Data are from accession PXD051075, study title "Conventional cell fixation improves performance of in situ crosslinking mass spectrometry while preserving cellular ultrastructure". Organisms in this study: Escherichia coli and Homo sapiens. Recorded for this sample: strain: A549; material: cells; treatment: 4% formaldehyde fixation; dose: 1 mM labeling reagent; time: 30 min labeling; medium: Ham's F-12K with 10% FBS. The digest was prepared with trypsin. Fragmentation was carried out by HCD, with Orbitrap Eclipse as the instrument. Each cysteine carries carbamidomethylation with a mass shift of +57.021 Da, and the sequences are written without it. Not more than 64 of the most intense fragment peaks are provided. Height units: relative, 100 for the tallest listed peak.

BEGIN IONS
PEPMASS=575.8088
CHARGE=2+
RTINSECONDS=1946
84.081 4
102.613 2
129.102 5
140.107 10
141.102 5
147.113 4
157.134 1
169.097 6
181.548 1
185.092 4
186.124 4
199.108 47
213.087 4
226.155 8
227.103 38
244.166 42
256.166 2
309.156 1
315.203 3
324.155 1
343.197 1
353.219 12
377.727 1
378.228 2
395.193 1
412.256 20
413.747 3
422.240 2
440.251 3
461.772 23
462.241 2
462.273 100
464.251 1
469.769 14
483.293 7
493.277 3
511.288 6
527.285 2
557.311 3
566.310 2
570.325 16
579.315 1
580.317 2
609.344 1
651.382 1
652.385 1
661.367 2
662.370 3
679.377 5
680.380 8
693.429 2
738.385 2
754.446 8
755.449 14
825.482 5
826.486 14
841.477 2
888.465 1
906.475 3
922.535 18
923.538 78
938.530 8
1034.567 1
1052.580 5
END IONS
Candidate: PEPSK[Acetyl]SAPAPK
P(correct): 85%
Other contenders: [Acetyl]-PEPSKSAPAPK, 10%
Mods: acetylation on K5
Formula: C51H83N13O17
Precursor mass error: +0.1 ppm
Explained intensity: 33%
Bond coverage: 9 of 10
Ion assignments, taking the likeliest candidate:
| m/z | ion |
|---|---|
| 147.11 | y1 |
| 244.17 | y2 |
| 315.20 | y3 |
| 412.26 | y4 |
| 483.29 | y5 |
| 570.33 | y6 |
| 527.29 | y10++ |
| 227.10 | b2 |
| 324.16 | b3 |
| 129.10 | y1-H2O |
| 226.16 | y2-H2O |
| 199.11 | a2 |
| 84.08 | imm. K-NH3 |